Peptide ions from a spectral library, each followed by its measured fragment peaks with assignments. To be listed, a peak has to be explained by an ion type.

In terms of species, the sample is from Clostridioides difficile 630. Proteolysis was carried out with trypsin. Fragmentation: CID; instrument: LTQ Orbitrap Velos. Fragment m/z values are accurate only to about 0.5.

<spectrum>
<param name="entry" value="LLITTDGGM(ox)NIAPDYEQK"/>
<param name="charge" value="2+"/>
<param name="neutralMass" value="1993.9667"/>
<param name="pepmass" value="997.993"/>
<mz>779.36 850.41 1216.65 1145.61 780.39 1217.65 851.41 1146.65 1338.67 1199.71 828.54 1198.62 1127.61 1339.65 1453.61 567.30 1015.53 1454.66 1032.67 1655.81 1428.81 1014.45 1200.76 1554.83 682.32 1224.72 1117.68</mz>
<intensity>100 64 46 35 25 22 19 15 13 12 12 12 10 7 6 4 4 4 4 3 3 3 3 3 3 3 2</intensity>
<assignment>"y6" "y7" "b12" "b11" "y6 iso1" "b12 iso1" "y7 iso1" "b11 iso1" "y12" "b12-NH3" "y15++" "b12-H2O" "b11-H2O" "y12 iso1" "y13" "y4" "b10-NH3" "y13 iso1" "b10" "y15" "b14" "b10-H2O" "b12-NH3 iso1" "y14" "y5" "y10" "a11"</assignment>
</spectrum>
Conf.: 99%

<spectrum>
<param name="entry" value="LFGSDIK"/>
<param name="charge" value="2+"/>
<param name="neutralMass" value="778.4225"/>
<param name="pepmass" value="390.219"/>
<mz>519.31 233.14 261.14 260.22 666.38 120.06 381.22</mz>
<intensity>100 37 31 22 14 4 3</intensity>
<assignment>"y5" "a2" "b2" "y2" "y6" "F immonium" "precursor-H2O++"</assignment>
</spectrum>
Conf.: 98%

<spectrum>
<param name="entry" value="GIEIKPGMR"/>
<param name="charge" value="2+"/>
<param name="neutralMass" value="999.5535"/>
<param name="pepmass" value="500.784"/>
<mz>460.28 406.87 588.36 701.47 491.95 300.16 415.86 830.49 589.45 461.26 413.20 171.13 351.36 702.47 385.25 831.53 472.29 638.52 143.05</mz>
<intensity>100 55 50 37 35 33 25 19 16 15 12 11 10 10 8 6 5 5 5</intensity>
<assignment>"y4" "y7-H2O++" "y5" "y6" "precursor-H2O++" "b3" "y7++" "y7" "y5 iso1" "y4 iso1" "b4" "b2" "y6++" "y6 iso1" "a4" "y7 iso1" "y8++" "b6" "a2"</assignment>
</spectrum>
Conf.: 99%

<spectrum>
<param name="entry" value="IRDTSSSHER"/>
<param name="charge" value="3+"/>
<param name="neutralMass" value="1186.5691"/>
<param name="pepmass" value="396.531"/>
<mz>441.24 390.51 528.30 304.12 221.15 385.31 573.27 308.02 615.29 660.36 642.38 442.42 529.32 507.38 175.12 747.35 459.80 486.32 510.27 555.28 368.30 661.41</mz>
<intensity>100 93 82 80 70 51 46 44 44 42 36 34 28 27 26 26 23 23 22 21 15 14</intensity>
<assignment>"y3" "precursor-H2O+++" "y4" "y2" "y3++" "b3" "b5" "y5++" "y5" "b6" "b6-H2O" "y3 iso1" "y4 iso1" "b9++" "y1" "b7" "y8++" "b4" "y4-H2O" "b5-H2O" "b3-NH3" "b6 iso1"</assignment>
</spectrum>
Conf.: 99%

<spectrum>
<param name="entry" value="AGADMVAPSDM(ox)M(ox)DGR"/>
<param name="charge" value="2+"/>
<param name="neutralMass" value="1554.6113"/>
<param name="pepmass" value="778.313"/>
<mz>940.41 1011.42 616.23 941.43 1012.44 545.32 1110.55 517.27 756.15 621.47 617.25</mz>
<intensity>100 66 36 27 22 19 15 13 13 11 10</intensity>
<assignment>"y8" "y9" "b7" "y8 iso1" "y9 iso1" "b6" "y10" "a6" "y6" "y11++" "b7 iso1"</assignment>
</spectrum>
Conf.: 98%